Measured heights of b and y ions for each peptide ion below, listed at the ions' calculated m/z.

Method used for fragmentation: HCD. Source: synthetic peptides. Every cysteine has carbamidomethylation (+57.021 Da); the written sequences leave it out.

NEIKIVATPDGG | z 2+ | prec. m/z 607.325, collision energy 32
* 133.061,6 "y2"
* 244.093,23 "b2"
* 248.088,11 "y3"
* 345.140,100 "y4"
* 357.177,20 "b3"
* 446.188,13 "y5"
* 485.272,3 "b4"
* 517.225,1 "y6"
* 550.303,1 "y11++"
* 598.356,12 "b5"
* 697.424,10 "b6"
* 768.461,8 "b7"
* 857.473,4 "y9"
* 869.509,13 "b8"
* 970.557,5 "y10"

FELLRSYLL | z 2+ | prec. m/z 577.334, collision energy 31
* 132.102,29 "y1"
* 245.186,26 "y2"
* 277.118,50 "b2"
* 503.286,31 "b4"
* 651.382,14 "y5"
* 659.388,8 "b5"
* 746.420,21 "b6"
* 764.466,39 "y6"
* 877.551,100 "y7"
* 909.483,78 "b7"
* 1006.593,29 "y8"
* 1022.567,33 "b8"

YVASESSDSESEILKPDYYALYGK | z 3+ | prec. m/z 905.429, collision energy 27
* 147.113,8 "y1"
* 204.134,19 "y2"
* 263.139,100 "b2"
* 334.176,28 "b3"
* 367.198,26 "y3"
* 421.208,6 "b4"
* 480.282,11 "y4"
* 545.266,2 "y9++"
* 550.251,6 "b5"
* 551.319,9 "y5"
* 609.314,4 "y10++"
* 637.283,2 "b6"
* 714.382,2 "y6"
* 830.435,6 "y14++"
* 877.445,8 "y7"
* 938.472,9 "y16++"
* 995.986,6 "y17++"
* 1039.502,9 "y18++"
* 1083.018,32 "y19++"
* 1089.525,55 "y9"
* 1147.539,11 "y20++"
* 1191.055,26 "y21++"
* 1217.620,15 "y10"
* 1226.574,55 "y22++"
* 1276.108,4 "y23++"
* 1330.704,11 "y11"
* 1443.788,6 "y12"
* 1659.863,2 "y14"

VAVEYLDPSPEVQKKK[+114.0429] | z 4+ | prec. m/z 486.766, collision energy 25
* 171.113,7 "b2"
* 270.181,3 "b3"
* 324.194,1 "y7+++"
* 372.740,2 "y5++"
* 385.556,41 "y9+++"
* 399.224,10 "b4"
* 423.898,4 "y10+++"
* 437.261,1 "y6++"
* 485.788,58 "y7++"
* 517.346,1 "y3"
* 529.304,18 "y8++"
* 562.287,23 "b5"
* 577.830,100 "y9++"
* 635.344,20 "y10++"
* 675.371,7 "b6"
* 691.886,2 "y11++"
* 744.473,3 "y5"
* 773.417,3 "y12++"
* 790.398,7 "b7"
* 837.938,2 "y13++"
* 873.515,2 "y6"
* 970.568,9 "y7"
* 1057.600,2 "y8"

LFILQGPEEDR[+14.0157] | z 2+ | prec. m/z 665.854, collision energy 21
* 189.135,2 "y1"
* 261.160,33 "b2"
* 304.162,2 "y2"
* 374.244,45 "b3"
* 422.693,5 "y7++"
* 433.204,1 "y3"
* 479.235,9 "y8++"
* 487.328,23 "b4"
* 535.777,33 "y9++"
* 609.312,6 "y10++"
* 615.386,36 "b5"
* 659.299,26 "y5"
* 672.408,12 "b6"
* 716.321,100 "y6"
* 844.380,46 "y7"
* 957.464,35 "y8"
* 1027.546,1 "b9"
* 1070.548,15 "y9"

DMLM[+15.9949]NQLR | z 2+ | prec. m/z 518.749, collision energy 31
* 175.119,31 "y1"
* 247.075,77 "b2"
* 288.203,22 "y2"
* 339.174,9 "y5++"
* 360.159,15 "b3"
* 395.716,38 "y6++"
* 416.262,15 "y3"
* 461.236,2 "y7++"
* 507.194,3 "b4"
* 530.305,95 "y4"
* 677.340,100 "y5"
* 790.424,66 "y6"

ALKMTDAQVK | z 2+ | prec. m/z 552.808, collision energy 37
* 147.113,31 "y1"
* 185.128,13 "b2"
* 246.181,28 "y2"
* 313.223,4 "b3"
* 374.240,8 "y3"
* 444.264,15 "b4"
* 445.277,39 "y4"
* 460.747,29 "y8++"
* 517.289,4 "y9++"
* 560.304,15 "y5"
* 660.339,6 "b6"
* 661.352,65 "y6"
* 792.392,100 "y7"
* 859.434,5 "b8"
* 920.487,35 "y8"

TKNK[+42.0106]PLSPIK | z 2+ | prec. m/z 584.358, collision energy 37
* 147.113,45 "y1"
* 230.150,26 "b2"
* 260.197,9 "y2"
* 344.193,4 "b3"
* 357.250,59 "y3"
* 406.237,3 "b7++"
* 444.282,33 "y4"
* 454.764,4 "b8++"
* 514.298,13 "b4"
* 533.835,5 "y9++"
* 654.419,100 "y6"
* 811.467,13 "b7"
* 824.524,23 "y7"
* 938.567,58 "y8"

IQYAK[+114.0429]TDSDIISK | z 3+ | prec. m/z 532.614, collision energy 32
* 147.113,25 "y1"
* 234.145,81 "y2"
* 242.150,67 "b2"
* 347.229,38 "y3"
* 405.213,15 "b3"
* 460.313,23 "y4"
* 476.250,8 "b4"
* 560.796,42 "y9++"
* 575.340,15 "y5"
* 596.314,17 "y10++"
* 662.372,37 "y6"
* 677.846,28 "y11++"
* 741.875,6 "y12++"
* 777.399,53 "y7"
* 878.447,100 "y8"
* 1120.584,16 "y9"
* 1136.522,6 "b9"
* 1191.622,9 "y10"

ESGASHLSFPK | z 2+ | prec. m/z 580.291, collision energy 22
* 147.113,5 "y1"
* 217.082,16 "b2"
* 244.166,87 "y2"
* 274.103,5 "b3"
* 345.140,8 "b4"
* 391.234,20 "y3"
* 432.173,4 "b5"
* 472.253,100 "y9++"
* 478.266,27 "y4"
* 507.238,5 "b10++"
* 515.769,84 "y10++"
* 569.231,6 "b6"
* 591.350,24 "y5"
* 682.315,17 "b7"
* 728.409,32 "y6"
* 769.348,15 "b8"
* 815.441,54 "y7"
* 886.478,7 "y8"
* 916.416,51 "b9"
* 943.500,37 "y9"
* 1030.532,5 "y10"

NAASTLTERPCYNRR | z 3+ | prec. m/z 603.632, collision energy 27
* 175.119,12 "y1"
* 186.087,46 "b2"
* 257.124,21 "b3"
* 511.259,17 "y7++"
* 626.304,21 "y9++"
* 682.846,17 "y10++"
* 733.370,33 "y11++"
* 776.886,88 "y12++"
* 812.405,100 "y13++"
* 847.923,12 "y14++"

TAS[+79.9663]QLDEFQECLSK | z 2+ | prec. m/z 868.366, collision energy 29
* 147.113,11 "y1"
* 173.092,20 "b2"
* 234.145,36 "y2"
* 340.090,5 "b3"
* 347.229,15 "y3"
* 468.149,4 "b4"
* 507.260,28 "y4"
* 581.233,6 "b5"
* 636.302,38 "y5"
* 696.260,5 "b6"
* 698.824,3 "y11++"
* 764.361,35 "y6"
* 911.429,52 "y7"
* 1040.472,35 "y8"
* 1155.499,100 "y9"
* 1268.583,44 "y10"
* 1396.641,6 "y11"